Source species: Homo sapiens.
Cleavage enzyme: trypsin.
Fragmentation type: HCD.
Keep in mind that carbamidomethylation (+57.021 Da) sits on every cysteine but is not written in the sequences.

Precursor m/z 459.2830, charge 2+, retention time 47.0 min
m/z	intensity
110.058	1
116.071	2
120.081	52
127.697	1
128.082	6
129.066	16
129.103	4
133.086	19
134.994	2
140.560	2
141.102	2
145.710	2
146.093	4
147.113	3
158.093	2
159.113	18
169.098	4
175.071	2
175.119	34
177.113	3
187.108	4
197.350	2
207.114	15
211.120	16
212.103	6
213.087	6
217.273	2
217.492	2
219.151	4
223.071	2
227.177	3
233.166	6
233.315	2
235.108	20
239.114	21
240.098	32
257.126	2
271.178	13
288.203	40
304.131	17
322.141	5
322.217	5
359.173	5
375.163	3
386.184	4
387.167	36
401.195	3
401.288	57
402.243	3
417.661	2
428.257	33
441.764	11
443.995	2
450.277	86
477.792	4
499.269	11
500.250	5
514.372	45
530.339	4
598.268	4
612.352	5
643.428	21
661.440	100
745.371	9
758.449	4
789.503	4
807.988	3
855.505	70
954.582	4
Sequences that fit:
- QQFLILR (99%)
Chemical formula: C43H72N12O10; Theoretical neutral mass: 916.5494 Da; Mass error: +2.2 ppm; Bond coverage: 6 of 6; Protein: Carbohydrate sulfotransferase 15 (CHST15, Q7LFX5); Neutral mass: 916.551 Da; Order taken from the database: none
Assigned peaks: 175.12 y1 +R | 288.20 y2 +L | 401.29 y3 +I | 514.37 y4 +L | 661.44 y5 +F | 789.50 y6 +Q | 257.13 b2 +QQ | 158.09 y1-NH3 | 271.18 y2-NH3 | 239.11 b2-H2O | 240.10 b2-NH3 | 386.18 b3-H2O | 387.17 b3-NH3 | 499.27 b4-H2O | 500.25 b4-NH3 | 612.35 b5-H2O | 450.28 parent-H2O²⁺ | 227.18 internal LI | 120.08 immonium F